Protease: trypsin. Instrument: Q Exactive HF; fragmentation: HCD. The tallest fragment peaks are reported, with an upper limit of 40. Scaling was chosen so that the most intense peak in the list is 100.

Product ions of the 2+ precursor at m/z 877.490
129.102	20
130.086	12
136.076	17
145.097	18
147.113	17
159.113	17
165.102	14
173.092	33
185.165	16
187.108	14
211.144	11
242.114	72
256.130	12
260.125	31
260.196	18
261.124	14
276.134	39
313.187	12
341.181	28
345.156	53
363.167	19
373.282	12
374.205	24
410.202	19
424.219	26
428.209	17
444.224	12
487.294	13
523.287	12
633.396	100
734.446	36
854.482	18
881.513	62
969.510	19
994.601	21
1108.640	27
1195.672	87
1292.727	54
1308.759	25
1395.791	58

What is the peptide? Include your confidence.
TASVSISNIFTPYLLK
ID confidence: firm, 99%
Lower-ranked matches: none

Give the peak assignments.
129.102 -> y_1-H2O, 130.086 -> y_1-NH3, 136.076 -> imm. Y, 145.097 -> a_2, 147.113 -> y_1, 159.113 -> int SV-CO, 173.092 -> b_2, 187.108 -> int SV, 242.114 -> b_3-H2O, 260.125 -> b_3, 260.196 -> y_2, 261.124 -> int PY, 341.181 -> b_4-H2O, 373.282 -> y_3, 374.205 -> int PYL, 428.209 -> b_5-H2O, 487.294 -> int PYLL, 633.396 -> y_5, 734.446 -> y_6, 881.513 -> y_7, 994.601 -> y_8, 1108.640 -> y_9, 1195.672 -> y_10, 1308.759 -> y_11, 1395.791 -> y_12

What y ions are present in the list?
y1, y2, y3, y5, y6, y7, y8, y9, y10, y11 and y12.